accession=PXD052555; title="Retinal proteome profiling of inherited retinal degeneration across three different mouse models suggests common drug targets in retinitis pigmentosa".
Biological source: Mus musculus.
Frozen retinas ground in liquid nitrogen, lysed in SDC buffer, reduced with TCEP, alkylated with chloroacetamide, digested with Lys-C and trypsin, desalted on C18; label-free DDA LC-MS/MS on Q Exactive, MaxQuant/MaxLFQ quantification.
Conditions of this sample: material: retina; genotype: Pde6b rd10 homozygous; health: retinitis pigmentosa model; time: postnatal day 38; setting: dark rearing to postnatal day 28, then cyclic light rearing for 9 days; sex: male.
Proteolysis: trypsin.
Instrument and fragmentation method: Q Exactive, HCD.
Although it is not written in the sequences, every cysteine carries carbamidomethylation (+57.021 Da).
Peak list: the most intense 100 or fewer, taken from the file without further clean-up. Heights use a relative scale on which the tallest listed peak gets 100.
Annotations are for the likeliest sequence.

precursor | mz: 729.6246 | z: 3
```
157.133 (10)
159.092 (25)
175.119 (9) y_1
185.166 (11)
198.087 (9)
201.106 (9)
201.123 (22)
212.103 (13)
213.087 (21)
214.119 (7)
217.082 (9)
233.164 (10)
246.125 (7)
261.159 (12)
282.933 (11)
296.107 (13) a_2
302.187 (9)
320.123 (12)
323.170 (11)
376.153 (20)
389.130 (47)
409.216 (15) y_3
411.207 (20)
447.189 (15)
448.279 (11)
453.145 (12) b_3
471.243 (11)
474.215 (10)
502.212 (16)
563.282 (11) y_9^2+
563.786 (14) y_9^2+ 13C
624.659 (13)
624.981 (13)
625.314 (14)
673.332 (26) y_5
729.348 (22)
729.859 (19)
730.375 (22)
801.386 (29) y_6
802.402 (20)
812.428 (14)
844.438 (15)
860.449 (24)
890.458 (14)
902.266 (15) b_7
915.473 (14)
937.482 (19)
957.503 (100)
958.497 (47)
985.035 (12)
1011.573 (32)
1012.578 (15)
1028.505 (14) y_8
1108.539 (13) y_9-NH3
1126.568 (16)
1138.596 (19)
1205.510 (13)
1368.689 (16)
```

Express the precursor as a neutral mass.
Neutral mass: 2185.852 Da; formula: (m/z − 1.00728) × 3.

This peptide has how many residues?
The peptide has 17 residues.

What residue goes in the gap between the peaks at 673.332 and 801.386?
Gap of 128.054 observed, consistent with residue mass 128.059 for glutamine (Q).

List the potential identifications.
CYECSSDCPNLQTYFSR, 0.99

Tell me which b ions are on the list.
b3 and b7.

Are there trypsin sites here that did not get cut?
Zero.